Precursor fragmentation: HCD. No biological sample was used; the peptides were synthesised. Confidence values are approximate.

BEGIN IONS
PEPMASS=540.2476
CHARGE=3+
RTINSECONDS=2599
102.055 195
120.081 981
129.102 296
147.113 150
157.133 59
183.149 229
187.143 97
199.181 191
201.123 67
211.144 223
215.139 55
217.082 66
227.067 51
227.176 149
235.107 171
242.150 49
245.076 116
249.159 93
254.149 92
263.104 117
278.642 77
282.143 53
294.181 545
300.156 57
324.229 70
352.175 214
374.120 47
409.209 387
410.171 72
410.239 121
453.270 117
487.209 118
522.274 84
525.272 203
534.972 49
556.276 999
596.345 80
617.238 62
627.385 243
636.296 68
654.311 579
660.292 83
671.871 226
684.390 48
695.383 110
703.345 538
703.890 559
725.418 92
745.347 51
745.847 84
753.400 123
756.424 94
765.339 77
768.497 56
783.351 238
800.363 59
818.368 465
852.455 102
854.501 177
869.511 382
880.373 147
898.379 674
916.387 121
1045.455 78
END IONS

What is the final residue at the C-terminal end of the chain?
Lysine (K)

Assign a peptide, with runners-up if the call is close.
1. EGLKDEEDFFDFK [near certain, 99%]

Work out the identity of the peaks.
102.055 a1, 120.081 immonium F, 129.102 y1-H2O, 147.113 y1, 217.082 int. DE-CO, 227.067 int. DE-H2O, 235.107 int. DF-CO, 245.076 int. DE, 263.104 int. DF, 278.642 y4^2+, 282.143 b3-H2O, 294.181 y2, 300.156 b3, 352.175 y5^2+, 374.120 int. DEE, 409.209 y3, 410.171 int. DFF, 410.239 b4-H2O, 525.272 b5-H2O, 556.276 y4, 654.311 b6-H2O, 660.292 y10^2+, 703.345 y5, 745.347 y12^2+, 745.847 y12^2+ M+1, 783.351 b7-H2O, 800.363 y6-H2O, 818.368 y6, 898.379 b8-H2O, 916.387 b8, 1045.455 b9-H2O